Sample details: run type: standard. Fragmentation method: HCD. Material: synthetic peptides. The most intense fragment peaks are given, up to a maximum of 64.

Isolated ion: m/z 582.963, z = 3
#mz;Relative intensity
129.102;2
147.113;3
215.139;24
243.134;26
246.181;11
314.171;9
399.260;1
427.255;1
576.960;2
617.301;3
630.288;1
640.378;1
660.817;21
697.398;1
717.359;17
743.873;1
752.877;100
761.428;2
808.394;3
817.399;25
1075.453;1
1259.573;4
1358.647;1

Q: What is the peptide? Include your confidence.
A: LEALSTERDEIEDVK
Confidence: confident

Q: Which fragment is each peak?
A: 129.102 is y1-H2O; 147.113 is y1; 215.139 is a2; 243.134 is b2; 246.181 is y2; 314.171 is b3; 399.260 is a4; 427.255 is b4; 576.960 is parent-H2O^3; 617.301 is y10^2; 660.817 is y11^2; 717.359 is y12^2; 743.873 is y13-H2O^2; 752.877 is y13^2; 808.394 is y14-H2O^2; 817.399 is y14^2

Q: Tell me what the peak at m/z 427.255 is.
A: m/z 427.255 is identified as b4, representing the first 4 residues (LEAL), charge 1+.

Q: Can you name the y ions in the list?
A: y1, y2, y10, y11, y12, y13 and y14.